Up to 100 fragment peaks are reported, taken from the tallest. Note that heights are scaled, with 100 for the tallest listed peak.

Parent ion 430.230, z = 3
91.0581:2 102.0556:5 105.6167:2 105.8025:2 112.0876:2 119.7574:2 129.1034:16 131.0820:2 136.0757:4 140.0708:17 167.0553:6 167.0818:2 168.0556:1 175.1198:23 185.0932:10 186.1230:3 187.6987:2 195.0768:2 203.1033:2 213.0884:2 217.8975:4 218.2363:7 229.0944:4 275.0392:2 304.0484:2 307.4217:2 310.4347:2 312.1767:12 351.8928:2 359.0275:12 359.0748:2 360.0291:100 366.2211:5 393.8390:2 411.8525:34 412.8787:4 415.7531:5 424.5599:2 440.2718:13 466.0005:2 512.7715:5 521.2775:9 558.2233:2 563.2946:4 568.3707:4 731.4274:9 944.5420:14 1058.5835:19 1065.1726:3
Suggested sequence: ETNNVYKKHR
Match confidence: almost certain
Not ruled out: none
PTMs: none | Monoisotopic mass: 1287.6684 Da | Explained intensity: 32% | Protein match: Serine-protein kinase ATM (ATM, Q13315) | Protein positions: 1428-1437
Peak annotations:
m/z 102.0556: a1
m/z 112.0876: R-NH3 immonium
m/z 136.0757: Y immonium
m/z 175.1198: y1
m/z 203.1033: a2
m/z 213.0884: b2-H2O
m/z 312.1767: y2
m/z 366.2211: y5++
m/z 415.7531: y6++
m/z 424.5599: prec-NH3+++
m/z 440.2718: y3
m/z 521.2775: y8-NH3++
m/z 568.3707: y4
m/z 731.4274: y5
m/z 944.5420: y7
m/z 1058.5835: y8

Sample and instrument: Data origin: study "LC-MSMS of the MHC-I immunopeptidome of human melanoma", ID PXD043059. organism=Homo sapiens. The sample: extract: MHC class I immunoprecipitated peptides. Take into account that no protease digestion was applied to these peptides. Instrument used: orbitrap.